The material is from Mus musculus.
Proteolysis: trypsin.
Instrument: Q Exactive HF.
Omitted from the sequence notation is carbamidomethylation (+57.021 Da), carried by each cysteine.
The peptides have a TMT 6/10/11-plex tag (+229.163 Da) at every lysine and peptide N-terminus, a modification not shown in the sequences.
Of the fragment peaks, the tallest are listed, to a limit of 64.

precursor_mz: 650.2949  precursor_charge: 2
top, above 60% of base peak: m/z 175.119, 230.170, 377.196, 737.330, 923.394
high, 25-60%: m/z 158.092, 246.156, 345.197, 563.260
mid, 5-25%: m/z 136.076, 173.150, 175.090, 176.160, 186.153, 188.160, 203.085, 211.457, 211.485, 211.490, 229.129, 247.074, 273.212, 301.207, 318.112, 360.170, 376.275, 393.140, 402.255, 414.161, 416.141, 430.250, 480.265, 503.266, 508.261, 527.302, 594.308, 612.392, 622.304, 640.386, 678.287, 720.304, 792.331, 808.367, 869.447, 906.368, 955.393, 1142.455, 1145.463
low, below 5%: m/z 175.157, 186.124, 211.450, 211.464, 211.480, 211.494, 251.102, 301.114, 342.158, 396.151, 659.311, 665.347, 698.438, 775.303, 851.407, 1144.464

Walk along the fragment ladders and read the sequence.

Precursor at m/z 650.2949 and 2+, hence neutral mass 1298.575 Da.

From a start of water plus a proton (19.018), the y ions read from the C-terminal end:
y1 175.119: +156.101 = R
y2 246.156: +71.037 = A
y3 377.196: +131.040 = M
y ion 563.260: +186.064 = a gap that fits W, or A + D, or E + G (order open)
y ion 678.287: +115.027 = D
y ion 792.331: +114.044 = N
y ion 955.393: +163.062 = Y
The gap from the last y ion to the whole peptide (MH+) is 344.19, which corresponds to D with the terminal +229.16

Beginning at a proton (1.007), read the b ions from the N-terminus:
b1 345.197: +344.190 = D with the terminal +229.16
b2 508.261: +163.064 = Y
b3 622.304: +114.043 = N
b4 737.330: +115.026 = D
b5 808.367: +71.037 = A
b6 923.394: +115.027 = D
MH+ less water exceeds the last b ion by 358.18, corresponding to unidentified residues

Result: DYNDADMAR, 1298.576 Da (calculated).

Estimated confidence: very high
Explained peaks:
175.119 → y1+
246.156 → y2+
377.196 → y3+
563.260 → y5+
678.287 → y6+
792.331 → y7+
955.393 → y8+
345.197 → b1+
508.261 → b2+
622.304 → b3+
737.330 → b4+
808.367 → b5+
923.394 → b6+
158.092 → y1-NH3+
229.129 → y2-NH3+
360.170 → y3-NH3+
775.303 → y7-NH3+
720.304 → b4-NH3+
906.368 → b6-NH3+
480.265 → a2+
594.308 → a3+
175.090 → internal MA-CO
203.085 → internal MA
247.074 → internal DM
301.114 → internal NDA
318.112 → internal ADM
393.140 → internal YND
416.141 → internal NDAD
136.076 → imm Y
230.170 → whole tag